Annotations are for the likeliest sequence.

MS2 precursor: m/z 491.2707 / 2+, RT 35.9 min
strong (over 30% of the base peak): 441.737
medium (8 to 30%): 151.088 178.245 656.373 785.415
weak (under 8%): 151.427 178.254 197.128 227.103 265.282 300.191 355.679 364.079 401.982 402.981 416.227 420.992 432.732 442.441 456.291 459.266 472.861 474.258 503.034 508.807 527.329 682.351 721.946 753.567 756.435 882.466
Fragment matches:
y3 300.191
y4 456.291
y5 527.329
y6 656.373
y7 785.415
y8 882.466
y8++ 441.737
b2 197.128
b6 682.351
y8-H2O++ 432.732
PE internal 227.103
Matches:
* VPEEARPAL | 0.99
Modified residues: none | Calculated monoisotopic mass: 980.5291 Da | Matched intensity: 70% | Bond coverage: 6 of 8 | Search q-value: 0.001 | Taxon: Homo sapiens | Neutral mass: 980.527 Da | Order not shown by the fragments: P7-L9

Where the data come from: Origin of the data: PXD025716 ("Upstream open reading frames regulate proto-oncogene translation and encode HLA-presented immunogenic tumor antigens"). The biological material was derived from Homo sapiens. The sample: material: CD34-enriched hematopoietic progenitor cells from mobilized blood; clinical group: benign (no hematological malignancy); extract: HLA class I peptides (W6/32 immunoaffinity); method: nano-LC-MS/MS, Orbitrap Fusion Lumos, CID, positive. Proteolytic digestion was not part of the sample preparation. Fragmentation was done with CID.